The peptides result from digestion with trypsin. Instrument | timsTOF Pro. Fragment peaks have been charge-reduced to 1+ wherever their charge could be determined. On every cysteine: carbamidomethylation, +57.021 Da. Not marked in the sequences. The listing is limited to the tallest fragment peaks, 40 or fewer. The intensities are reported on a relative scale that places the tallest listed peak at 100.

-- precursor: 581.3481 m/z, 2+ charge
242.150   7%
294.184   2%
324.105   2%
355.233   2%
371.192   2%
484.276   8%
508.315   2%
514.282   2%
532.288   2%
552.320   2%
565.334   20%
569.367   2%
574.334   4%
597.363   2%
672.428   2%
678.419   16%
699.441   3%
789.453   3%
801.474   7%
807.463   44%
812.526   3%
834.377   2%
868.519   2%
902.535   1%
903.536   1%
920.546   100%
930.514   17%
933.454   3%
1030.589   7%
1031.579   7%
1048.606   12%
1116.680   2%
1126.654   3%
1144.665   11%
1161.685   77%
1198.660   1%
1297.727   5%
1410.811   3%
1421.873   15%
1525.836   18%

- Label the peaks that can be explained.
  m/z 920.55: y(7)
m/z 1161.69: precursor
m/z 807.46: y(6)
m/z 565.33: y(4)
m/z 678.42: y(5)
m/z 1048.61: y(8)
m/z 484.28: b(4)
m/z 242.15: b(2)
m/z 1030.59: y(8)-H2O
m/z 1031.58: y(8)-NH3
m/z 789.45: y(6)-H2O
m/z 597.36: b(5)
m/z 294.18: y(2)
m/z 868.52: b(7)
m/z 355.23: b(3)
m/z 508.32: y(3)
m/z 371.19: internal-QIE
m/z 569.37: a(5)
m/z 903.54: y(7)-H2O isotope
m/z 902.54: y(7)-H2O

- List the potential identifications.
  * LQIELGK[hydroxyisobutyryl]FK (0.90)